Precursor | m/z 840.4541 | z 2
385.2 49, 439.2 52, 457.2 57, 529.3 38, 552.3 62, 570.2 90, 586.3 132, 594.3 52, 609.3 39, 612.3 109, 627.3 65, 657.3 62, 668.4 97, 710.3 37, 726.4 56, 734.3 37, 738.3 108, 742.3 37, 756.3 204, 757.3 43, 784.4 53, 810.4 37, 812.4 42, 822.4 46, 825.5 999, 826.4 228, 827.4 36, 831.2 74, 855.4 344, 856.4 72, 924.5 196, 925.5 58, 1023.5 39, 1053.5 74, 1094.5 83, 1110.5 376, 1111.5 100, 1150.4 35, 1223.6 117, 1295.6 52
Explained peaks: 385.2 -> y3; 529.3 -> y5; 586.3 -> y6; 657.3 -> y7; 825.5 -> y9; 924.5 -> y10; 1053.5 -> y11; 1110.5 -> y12; 1223.6 -> y13; 612.3 -> y13^2+; 726.4 -> y15^2+; 457.2 -> b4; 570.2 -> b5; 627.3 -> b6; 756.3 -> b7; 855.4 -> b8; 1023.5 -> b10; 1094.5 -> b11; 1295.6 -> b14; 710.3 -> y8-H2O; 439.2 -> b4-H2O; 552.3 -> b5-H2O; 609.3 -> b6-H2O; 738.3 -> b7-H2O; 757.3 -> b7 iso1; 826.4 -> y9 iso1; 856.4 -> b8 iso1; 925.5 -> y10 iso1; 1111.5 -> y12 iso1
Call: EVEVLGEVPAAGGSPLR (99%)
Modified residues: none
Molecular formula: C73H122N20O25
Theoretical neutral mass: 1678.8890 Da
Precursor mass error: +2.8 ppm
Intensity explained: 88%
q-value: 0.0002
Observed mass: 1678.894 Da

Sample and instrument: Conditions of this sample: run type: standard; material: synthetic tryptic peptide pool. The mass spectrometer used was Orbitrap Fusion ETD, with CID as the fragmentation method. Fragment masses are of low resolution, good to about 0.5 m/z. Sample: chemically synthesised peptides.